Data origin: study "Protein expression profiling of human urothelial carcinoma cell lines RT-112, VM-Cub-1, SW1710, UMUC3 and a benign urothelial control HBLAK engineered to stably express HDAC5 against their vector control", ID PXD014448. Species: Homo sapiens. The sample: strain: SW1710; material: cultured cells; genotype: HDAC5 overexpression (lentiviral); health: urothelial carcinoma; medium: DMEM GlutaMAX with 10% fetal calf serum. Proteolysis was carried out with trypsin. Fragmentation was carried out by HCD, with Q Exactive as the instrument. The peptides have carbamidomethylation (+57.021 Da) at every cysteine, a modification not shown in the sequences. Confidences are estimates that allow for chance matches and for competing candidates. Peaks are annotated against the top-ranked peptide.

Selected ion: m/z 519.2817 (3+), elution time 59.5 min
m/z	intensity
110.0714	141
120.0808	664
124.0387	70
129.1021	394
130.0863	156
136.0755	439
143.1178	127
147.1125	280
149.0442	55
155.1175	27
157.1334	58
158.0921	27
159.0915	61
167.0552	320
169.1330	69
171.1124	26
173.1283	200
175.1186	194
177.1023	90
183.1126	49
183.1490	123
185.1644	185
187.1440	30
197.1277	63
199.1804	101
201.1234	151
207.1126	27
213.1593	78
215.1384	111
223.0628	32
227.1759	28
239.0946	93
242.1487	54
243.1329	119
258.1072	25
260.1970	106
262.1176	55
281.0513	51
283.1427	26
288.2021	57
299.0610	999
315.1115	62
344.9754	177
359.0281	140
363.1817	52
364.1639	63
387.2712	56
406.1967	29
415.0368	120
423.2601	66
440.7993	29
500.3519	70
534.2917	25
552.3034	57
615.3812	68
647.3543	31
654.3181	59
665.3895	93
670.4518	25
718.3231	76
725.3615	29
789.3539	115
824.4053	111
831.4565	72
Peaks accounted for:
- y1, 175.12
- y2, 288.20
- y3, 387.27
- y4, 500.35
- y5, 615.38
- y7, 831.46
- b2, 201.12
- y1-17, 158.09
- b2-18, 183.11
- a2, 173.13
Best match: SIQEAPVSEDLVIR
Probability: 90%
Modified residues: none | Precursor mass error: -1.3 ppm | Share of listed intensity explained: 12% | Bonds covered: 7 of 13 | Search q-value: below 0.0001 | Neutral mass: 1554.823 Da